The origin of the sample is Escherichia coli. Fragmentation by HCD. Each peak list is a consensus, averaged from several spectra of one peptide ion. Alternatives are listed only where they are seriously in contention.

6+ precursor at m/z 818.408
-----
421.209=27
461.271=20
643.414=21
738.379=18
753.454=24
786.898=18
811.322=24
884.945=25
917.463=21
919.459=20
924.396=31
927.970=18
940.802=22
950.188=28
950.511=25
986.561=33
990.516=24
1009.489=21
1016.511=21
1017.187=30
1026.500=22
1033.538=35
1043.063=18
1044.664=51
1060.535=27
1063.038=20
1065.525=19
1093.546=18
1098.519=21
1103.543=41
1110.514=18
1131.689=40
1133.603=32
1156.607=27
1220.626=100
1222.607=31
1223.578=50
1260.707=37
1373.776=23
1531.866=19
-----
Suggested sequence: NVAQEYLN(deam)GHIPGAVFFDIEALSDHTSPLPHM(ox)LPRPETFAVAMR
ID confidence: 30%
Other contenders: NVAQEYLN(deam)GHIPGAVFFDIEALSDHTSPLPHMLPRPETFAVAM(ox)R (25%)
The fragments leave the site open.
Peaks accounted for under the best match: [(884.945, "y15²⁺"), (1033.538, "y18²⁺"), (1016.511, "y27³⁺"), (1065.525, "y28³⁺"), (1222.607, "y33³⁺"), (1223.578, "b11-NH3")]